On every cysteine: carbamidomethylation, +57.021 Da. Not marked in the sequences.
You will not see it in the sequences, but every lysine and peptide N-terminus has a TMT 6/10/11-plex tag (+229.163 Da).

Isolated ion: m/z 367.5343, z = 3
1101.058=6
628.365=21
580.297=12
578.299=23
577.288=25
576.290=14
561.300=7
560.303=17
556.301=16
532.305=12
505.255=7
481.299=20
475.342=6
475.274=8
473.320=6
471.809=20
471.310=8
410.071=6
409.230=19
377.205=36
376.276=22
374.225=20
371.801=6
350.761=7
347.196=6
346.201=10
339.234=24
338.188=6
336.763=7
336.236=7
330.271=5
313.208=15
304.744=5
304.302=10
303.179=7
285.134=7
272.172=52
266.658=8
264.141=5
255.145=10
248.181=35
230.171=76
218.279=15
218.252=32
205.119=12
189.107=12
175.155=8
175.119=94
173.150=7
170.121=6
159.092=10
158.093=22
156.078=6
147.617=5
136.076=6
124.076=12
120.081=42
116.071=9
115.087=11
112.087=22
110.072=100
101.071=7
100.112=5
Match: M(+15.99)PAFHPR (0.98)
Mods: oxidation on M1; Molecular formula: C47[13C]4H78N13[15N]O11S; Mass error: +1.0 ppm; Intensity explained: 51%; Bond coverage: 5 of 6; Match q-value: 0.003; Order taken from the database: P2-A3
Marked peaks:
175.119  y1
272.172  y2
409.230  y3
205.119  y3^2+
556.301  y4
377.205  b1
158.093  y1-NH3
255.145  y2-NH3
481.299  b3-CH4SO
628.365  b4-CH4SO
346.201  p-CH4SO^3+
110.072  H immonium
112.087  R-NH3 immonium
120.081  F immonium
230.171  cleaved tag

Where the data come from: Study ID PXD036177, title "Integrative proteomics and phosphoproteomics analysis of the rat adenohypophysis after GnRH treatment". The material is from Rattus norvegicus. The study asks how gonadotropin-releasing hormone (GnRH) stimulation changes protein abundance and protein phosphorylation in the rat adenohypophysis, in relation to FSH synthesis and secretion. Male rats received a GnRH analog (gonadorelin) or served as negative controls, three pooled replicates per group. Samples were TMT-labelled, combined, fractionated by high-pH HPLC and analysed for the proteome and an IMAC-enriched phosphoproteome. Experimental condition: material: adenohypophysis; multiplexed conditions: negative control and GnRH (gonadorelin) treated. The proteins had been digested by trypsin. Mass spectrometer Q Exactive HF, fragmentation HCD.